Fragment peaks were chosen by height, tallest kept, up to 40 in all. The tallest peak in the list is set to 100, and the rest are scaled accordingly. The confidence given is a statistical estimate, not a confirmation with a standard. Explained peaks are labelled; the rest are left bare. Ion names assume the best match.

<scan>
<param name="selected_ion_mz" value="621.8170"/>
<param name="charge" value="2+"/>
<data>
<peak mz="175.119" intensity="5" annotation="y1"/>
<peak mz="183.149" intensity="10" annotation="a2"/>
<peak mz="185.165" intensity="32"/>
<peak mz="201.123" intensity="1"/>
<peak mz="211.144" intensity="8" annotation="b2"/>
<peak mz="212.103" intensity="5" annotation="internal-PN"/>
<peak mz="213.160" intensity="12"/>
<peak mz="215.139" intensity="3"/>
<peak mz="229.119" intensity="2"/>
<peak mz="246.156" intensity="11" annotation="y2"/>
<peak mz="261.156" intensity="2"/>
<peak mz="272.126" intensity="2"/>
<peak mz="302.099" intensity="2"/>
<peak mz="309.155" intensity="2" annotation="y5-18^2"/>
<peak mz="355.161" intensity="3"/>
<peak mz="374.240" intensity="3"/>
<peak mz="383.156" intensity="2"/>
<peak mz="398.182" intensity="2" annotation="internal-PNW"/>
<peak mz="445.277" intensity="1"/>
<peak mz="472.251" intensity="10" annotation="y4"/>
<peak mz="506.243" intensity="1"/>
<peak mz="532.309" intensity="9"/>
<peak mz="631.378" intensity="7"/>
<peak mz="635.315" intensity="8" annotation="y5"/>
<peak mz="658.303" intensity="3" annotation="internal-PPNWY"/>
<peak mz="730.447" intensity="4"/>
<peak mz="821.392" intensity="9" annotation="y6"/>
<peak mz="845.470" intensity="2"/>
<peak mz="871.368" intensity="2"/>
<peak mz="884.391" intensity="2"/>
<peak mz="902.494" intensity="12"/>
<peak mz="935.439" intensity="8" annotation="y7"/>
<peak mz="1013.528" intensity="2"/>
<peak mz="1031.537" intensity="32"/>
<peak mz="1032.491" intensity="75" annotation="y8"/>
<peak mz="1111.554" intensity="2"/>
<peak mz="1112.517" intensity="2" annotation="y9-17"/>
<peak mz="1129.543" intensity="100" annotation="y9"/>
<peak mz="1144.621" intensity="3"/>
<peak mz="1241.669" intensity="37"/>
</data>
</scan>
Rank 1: IPPNWYPEAR [99%]
Modified residues: none | Elemental formula: C59H83N15O15 | Precursor mass error: +0.1 ppm | Intensity explained: 59% | Backbone bonds with an ion: 8 of 9 | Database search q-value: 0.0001 | Precursor neutral mass: 1241.619 Da | Residues the ladder does not order: P7-E8

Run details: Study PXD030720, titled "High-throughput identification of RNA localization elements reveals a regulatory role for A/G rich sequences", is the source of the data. Species of origin: Mus musculus. Sample details: material: RNA pull-down eluate from differentiated neuronal cell lysate; extract: desthiobiotinylated RNA affinity purification. The digest was prepared with trypsin. Acquisition was done on Q Exactive HF. Peaks come from MaxQuant's processed lists, in which most multiply charged fragments are given as 1+.